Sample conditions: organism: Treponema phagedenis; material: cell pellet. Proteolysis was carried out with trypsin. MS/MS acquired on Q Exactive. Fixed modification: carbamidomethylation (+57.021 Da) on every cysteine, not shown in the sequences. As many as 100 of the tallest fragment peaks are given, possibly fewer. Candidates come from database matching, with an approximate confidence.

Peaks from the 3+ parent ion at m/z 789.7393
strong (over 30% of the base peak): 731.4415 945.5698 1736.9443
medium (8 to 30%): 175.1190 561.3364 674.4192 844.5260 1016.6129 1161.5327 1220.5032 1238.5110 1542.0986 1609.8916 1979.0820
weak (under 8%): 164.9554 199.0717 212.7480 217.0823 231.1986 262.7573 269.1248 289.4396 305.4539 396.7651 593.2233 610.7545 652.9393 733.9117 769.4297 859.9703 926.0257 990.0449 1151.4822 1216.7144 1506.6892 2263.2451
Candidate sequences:
1) GDSEEIQAALDSLATIGLSTVVR with a sodium ion in place of a proton (+21.982 Da); the site is not settled | 90%
Protein match: HEAT repeat domain-containing protein (FUT82_09015, A0A0B7GSG4); Precursor neutral mass: 2366.196 Da
Peaks accounted for:
| m/z | ion |
|---|---|
| 175.1190 | y1+ |
| 199.0717 | int(SE-H2O) |
| 217.0823 | int(SE) |
| 561.3364 | y5+ |
| 674.4192 | y6+ |
| 731.4415 | y7+ |
| 733.9117 | y14++ |
| 769.4297 | y15++ |
| 844.5260 | y8+ |
| 859.9703 | y17-H2O++ |
| 945.5698 | y9+ |
| 990.0449 | y19++ |
| 1016.6129 | y10+ |
| 1151.4822 | b11+ |
| 1216.7144 | y12+ |
| 1220.5032 | b12-H2O+ |
| 1238.5110 | b12+ |
| 1736.9443 | y17+ |
| 1979.0820 | y19+ |